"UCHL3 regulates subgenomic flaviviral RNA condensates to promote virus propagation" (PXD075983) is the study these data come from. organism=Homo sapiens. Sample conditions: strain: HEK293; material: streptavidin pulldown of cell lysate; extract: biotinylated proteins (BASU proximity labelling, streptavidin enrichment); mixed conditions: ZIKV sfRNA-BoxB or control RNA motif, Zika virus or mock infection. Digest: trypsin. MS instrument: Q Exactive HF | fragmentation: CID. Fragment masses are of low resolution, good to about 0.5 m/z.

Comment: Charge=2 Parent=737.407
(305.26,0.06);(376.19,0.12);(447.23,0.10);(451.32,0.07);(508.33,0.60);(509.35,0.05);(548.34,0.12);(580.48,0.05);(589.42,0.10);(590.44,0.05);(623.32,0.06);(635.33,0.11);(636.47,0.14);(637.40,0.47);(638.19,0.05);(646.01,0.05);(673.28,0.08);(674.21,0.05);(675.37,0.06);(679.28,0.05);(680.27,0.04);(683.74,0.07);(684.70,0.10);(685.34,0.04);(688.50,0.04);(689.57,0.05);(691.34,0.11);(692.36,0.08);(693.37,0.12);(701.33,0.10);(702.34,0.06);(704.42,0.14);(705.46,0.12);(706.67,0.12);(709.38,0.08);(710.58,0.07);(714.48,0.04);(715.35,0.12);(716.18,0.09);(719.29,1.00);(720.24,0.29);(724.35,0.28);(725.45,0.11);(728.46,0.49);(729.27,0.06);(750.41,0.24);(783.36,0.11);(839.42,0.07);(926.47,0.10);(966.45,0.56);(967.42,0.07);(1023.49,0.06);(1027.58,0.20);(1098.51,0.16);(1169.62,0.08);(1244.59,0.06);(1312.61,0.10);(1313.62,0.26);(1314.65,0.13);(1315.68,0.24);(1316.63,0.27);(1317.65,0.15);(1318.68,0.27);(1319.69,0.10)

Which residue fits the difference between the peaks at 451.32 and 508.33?
With a residue mass of 57.02, glycine (G) matches the gap of 57.01.

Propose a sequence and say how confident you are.
[TMTpro]-AATSDTDGK[TMTpro] (confidence 99%)

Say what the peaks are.
y2 (508.33) | b7 (966.45) | parent-H2O++ (728.46) | y4 (724.35) | b5 (750.41) | y7 (1027.58) | y8 (1098.51) | b1 (376.19) | b3 (548.34) | y4 13C (725.45) | b4 (635.33) | y6 (926.47) | b2 (447.23) | b7 13C (967.42) | y5 (839.42) | y1 (451.32) | y3 (623.32) | b8 (1023.49) | y2 13C (509.35)

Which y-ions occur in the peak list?
y1, y2, y3, y4, y5, y6, y7 and y8.